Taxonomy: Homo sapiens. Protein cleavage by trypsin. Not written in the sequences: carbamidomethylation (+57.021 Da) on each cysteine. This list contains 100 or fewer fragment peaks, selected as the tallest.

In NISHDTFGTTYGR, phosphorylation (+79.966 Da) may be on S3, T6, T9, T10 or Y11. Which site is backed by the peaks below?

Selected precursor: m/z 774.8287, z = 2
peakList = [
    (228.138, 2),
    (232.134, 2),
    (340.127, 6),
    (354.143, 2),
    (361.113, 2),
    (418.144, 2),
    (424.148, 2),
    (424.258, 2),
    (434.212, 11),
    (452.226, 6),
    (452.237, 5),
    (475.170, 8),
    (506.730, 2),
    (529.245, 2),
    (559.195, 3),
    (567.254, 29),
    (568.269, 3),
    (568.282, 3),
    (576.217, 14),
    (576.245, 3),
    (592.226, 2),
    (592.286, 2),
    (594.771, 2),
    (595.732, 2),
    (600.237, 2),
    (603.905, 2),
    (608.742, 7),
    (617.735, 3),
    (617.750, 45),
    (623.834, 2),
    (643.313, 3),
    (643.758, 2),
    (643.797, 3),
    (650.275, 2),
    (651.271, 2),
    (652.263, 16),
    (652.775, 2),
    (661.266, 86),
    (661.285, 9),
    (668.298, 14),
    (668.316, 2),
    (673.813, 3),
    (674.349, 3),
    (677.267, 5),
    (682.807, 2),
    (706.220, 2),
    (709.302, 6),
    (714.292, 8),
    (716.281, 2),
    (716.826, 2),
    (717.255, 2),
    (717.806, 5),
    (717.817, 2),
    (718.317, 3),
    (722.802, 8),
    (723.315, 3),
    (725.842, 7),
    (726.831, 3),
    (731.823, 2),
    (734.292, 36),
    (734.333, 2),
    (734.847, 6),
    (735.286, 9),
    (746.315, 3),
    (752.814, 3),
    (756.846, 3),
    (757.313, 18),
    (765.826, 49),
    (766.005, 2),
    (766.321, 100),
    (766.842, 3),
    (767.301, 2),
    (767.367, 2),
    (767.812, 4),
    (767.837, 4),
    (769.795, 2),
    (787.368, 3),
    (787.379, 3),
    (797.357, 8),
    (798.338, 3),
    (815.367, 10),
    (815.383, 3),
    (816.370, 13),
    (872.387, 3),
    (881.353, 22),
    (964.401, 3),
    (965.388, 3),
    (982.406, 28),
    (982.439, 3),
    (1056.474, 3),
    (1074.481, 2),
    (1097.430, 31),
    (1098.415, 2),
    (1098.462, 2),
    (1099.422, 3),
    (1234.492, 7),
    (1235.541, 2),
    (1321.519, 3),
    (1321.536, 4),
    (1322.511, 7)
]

Y11 accounts for y3+ at 475.170 and b10+ at 1074.481, which T10 cannot do. The ion evidence from y3+ at 475.170, y4+ at 576.217 and b10+ at 1074.481 matches a modified Y11 and not a modification on T9. Take b6+ at 668.298, y6+ at 734.292 and y7+ at 881.353: this evidence fits Y11 and not T6. Y11 is the site: NISHDTFGTTY[+79.9663]GR.

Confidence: very high, 99%
Assignments:
ion	m/z
b2+	228.138
int(SHD)	340.127
int(HDT)	354.143
b4-H2O+	434.212
b4+	452.226
y3+	475.170
y4-NH3+	559.195
b5+	567.254
y4+	576.217
y10-H2O++	608.742
y10++	617.750
b6-NH3+	651.271
y11-H2O++	652.263
y11++	661.266
b6+	668.298
y5+	677.267
y12-NH3++	709.302
y6-H2O+	716.281
y6-NH3+	717.255
y12++	717.806
precursor-H3PO4++	725.842
y6+	734.292
precursor-H2O++	765.826
precursor-NH3++	766.321
a7+	787.368
b7-H2O+	797.357
b7-NH3+	798.338
b7+	815.367
b8+	872.387
y7+	881.353
y8-H2O+	964.401
y8-NH3+	965.388
y8+	982.406
b10-H2O+	1056.474
b10+	1074.481
y9+	1097.430
y10+	1234.492
y11+	1321.519